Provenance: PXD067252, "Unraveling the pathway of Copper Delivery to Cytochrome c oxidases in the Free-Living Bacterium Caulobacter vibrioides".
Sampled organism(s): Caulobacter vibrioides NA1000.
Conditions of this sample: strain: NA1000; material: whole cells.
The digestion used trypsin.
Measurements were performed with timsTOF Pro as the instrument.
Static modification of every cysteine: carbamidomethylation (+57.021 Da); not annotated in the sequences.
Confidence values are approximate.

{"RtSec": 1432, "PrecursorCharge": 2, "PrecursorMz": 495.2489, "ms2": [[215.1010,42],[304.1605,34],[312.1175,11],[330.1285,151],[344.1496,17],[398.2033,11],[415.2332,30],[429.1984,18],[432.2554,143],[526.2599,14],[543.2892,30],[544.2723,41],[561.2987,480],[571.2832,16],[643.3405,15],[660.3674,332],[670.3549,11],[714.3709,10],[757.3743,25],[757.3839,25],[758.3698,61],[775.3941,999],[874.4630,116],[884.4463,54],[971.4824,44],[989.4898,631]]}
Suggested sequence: DVDVEKER, firm, 99%
Molecular formula: C40H68N12O17
Precursor mass error: +0.7 ppm
Intensity explained: 94%
Backbone bonds with an ion: 6 of 7
Protein match: 30S ribosomal protein S1 (CCNA_03702, A0A0H3CCW5)
Protein positions: 431-438
Specificity: one end was not made by the enzyme
Order taken from the database: E7-R8
Peak annotations: [(304.1605, "y2+ +ER"), (432.2554, "y3+ +K"), (561.2987, "y4+ +E"), (660.3674, "y5+ +V"), (775.3941, "y6+ +D"), (874.4630, "y7+ +V"), (215.1010, "b2+ +DV"), (330.1285, "b3+ +D"), (429.1984, "b4+ +V"), (415.2332, "y3-NH3+"), (543.2892, "y4-H2O+"), (544.2723, "y4-NH3+"), (643.3405, "y5-NH3+"), (757.3839, "y6-H2O+"), (758.3698, "y6-NH3+"), (312.1175, "b3-H2O+"), (989.4898, "p+")]